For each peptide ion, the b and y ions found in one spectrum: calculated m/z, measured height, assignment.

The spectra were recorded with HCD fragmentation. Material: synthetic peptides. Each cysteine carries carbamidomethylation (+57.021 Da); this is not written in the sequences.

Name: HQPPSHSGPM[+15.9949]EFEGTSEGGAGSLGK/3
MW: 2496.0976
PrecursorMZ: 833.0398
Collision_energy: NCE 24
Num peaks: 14
266.125 58 b2
601.256 5 b11(2+)
646.352 5 y8
674.791 7 b12(2+)
739.312 9 b13(2+)
767.823 2 b14(2+)
775.394 2 y9
818.346 2 b15(2+)
862.427 7 y10
926.384 2 b17(2+)
1020.496 12 y12
1116.497 100 y23(2+)
1149.538 5 y13
1296.607 2 y14

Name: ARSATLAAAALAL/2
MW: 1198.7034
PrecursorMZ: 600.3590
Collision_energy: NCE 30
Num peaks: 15
132.102 7 y1
203.139 19 y2
316.223 3 y3
336.195 5 b7(2+)
371.714 44 b8(2+)
386.215 1 b4
407.233 100 b9(2+)
442.751 49 b10(2+)
499.293 8 b11(2+)
671.383 7 b7
742.421 17 b8
813.458 21 b9
884.495 75 b10
997.579 17 b11
1068.616 4 b12

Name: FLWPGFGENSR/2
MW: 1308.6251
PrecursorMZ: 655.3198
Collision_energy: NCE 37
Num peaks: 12
175.119 6 y1
261.160 12 b2
262.151 3 y2
376.194 9 y3
432.204 14 y8(2+)
447.239 2 b3
505.237 2 y4
562.258 14 y5
709.326 15 y6
766.348 28 y7
863.401 100 y8
1049.480 8 y9

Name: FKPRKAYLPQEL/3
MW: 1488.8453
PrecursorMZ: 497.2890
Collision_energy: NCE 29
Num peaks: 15
132.102 87 y1
261.145 12 y2
276.171 33 b2
446.264 1 b7(2+)
486.256 9 y4
502.806 50 b8(2+)
529.325 2 b4
551.332 29 b9(2+)
559.322 6 y9(2+)
599.340 7 y5
607.848 14 y10(2+)
615.361 100 b10(2+)
679.883 76 b11(2+)
891.520 5 b7
1004.604 32 b8

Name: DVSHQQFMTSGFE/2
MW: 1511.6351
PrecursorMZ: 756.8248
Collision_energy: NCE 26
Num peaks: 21
148.060 75 y1
215.103 5 b2
295.129 100 y2
352.150 31 y3
421.693 9 b7(2+)
439.182 42 y4
487.213 10 b8(2+)
540.230 33 y5
567.252 29 b5
581.253 3 b10(2+)
609.764 14 b11(2+)
671.271 11 y6
683.298 8 b12(2+)
695.311 39 b6
818.339 6 y7
842.379 70 b7
973.420 71 b8
1074.456 34 y9
1161.499 12 b10
1218.521 62 b11
1365.589 6 b12

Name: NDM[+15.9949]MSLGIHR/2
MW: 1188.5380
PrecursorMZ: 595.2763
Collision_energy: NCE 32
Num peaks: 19
175.119 34 y1
230.077 25 b2
312.178 35 y2
341.703 3 y6(2+)
377.113 45 b3
407.224 2 y7(2+)
425.262 9 y3
480.741 16 y8(2+)
482.283 68 y4
508.153 2 b4
538.255 8 y9(2+)
595.367 43 y5
682.399 100 y6
708.269 2 b6
765.291 2 b7
813.440 67 y7
960.475 13 y8
1015.434 2 b9
1075.502 2 y9

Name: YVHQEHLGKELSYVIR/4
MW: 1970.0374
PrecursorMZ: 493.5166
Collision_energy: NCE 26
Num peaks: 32
175.119 4 y1
263.139 8 b2
275.671 2 y4(2+)
288.203 12 y2
319.187 1 y5(2+)
387.271 22 y3
397.683 6 b6(2+)
400.198 4 b3
438.922 2 y11(3+)
445.567 4 b11(3+)
454.225 2 b7(2+)
474.577 2 b12(3+)
524.623 3 y13(3+)
528.932 1 b13(3+)
532.809 7 y9(2+)
546.783 2 b9(2+)
550.335 18 y4
570.309 100 y14(3+)
589.351 9 y10(2+)
603.332 18 y15(3+)
611.304 3 b10(2+)
637.367 21 y5
657.299 2 b5
657.880 2 y11(2+)
667.846 2 b11(2+)
711.362 4 b12(2+)
722.401 2 y12(2+)
750.451 6 y6
786.431 4 y13(2+)
792.894 3 b13(2+)
794.358 2 b6
879.493 6 y7

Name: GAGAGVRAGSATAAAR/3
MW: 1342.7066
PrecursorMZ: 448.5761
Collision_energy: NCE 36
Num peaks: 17
129.066 27 b2
175.119 26 y1
186.087 21 b3
246.156 3 y2
317.193 12 y3
388.230 16 y4
466.257 5 y10(2+)
489.278 15 y5
515.791 6 y11(2+)
544.302 56 y12(2+)
560.315 3 y6
579.821 22 y13(2+)
608.331 100 y14(2+)
647.347 5 y7
704.369 15 y8
775.406 20 y9
784.406 2 b10

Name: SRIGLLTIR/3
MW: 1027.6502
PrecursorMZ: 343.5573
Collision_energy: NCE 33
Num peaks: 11
175.119 49 y1
195.129 2 y3(2+)
244.140 19 b2
288.203 25 y2
357.224 6 b3
371.235 2 b7(2+)
389.251 100 y3
414.246 65 b4
502.335 26 y4
527.330 59 b5
640.414 5 b6

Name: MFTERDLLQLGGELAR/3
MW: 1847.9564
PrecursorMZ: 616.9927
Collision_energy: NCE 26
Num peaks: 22
175.119 2 y1
246.156 2 y2
279.116 8 b2
358.208 6 y7(2+)
359.240 7 y3
422.238 4 y8(2+)
447.213 4 b7(2+)
503.755 7 b8(2+)
545.304 20 y5
567.784 19 b9(2+)
602.326 100 y6
624.326 4 b10(2+)
670.886 2 y12(2+)
715.410 51 y7
735.407 6 y13(2+)
780.334 4 b6
785.931 53 y14(2+)
843.468 21 y8
859.465 23 y15(2+)
893.419 17 b7
1006.503 33 b8
1134.561 23 b9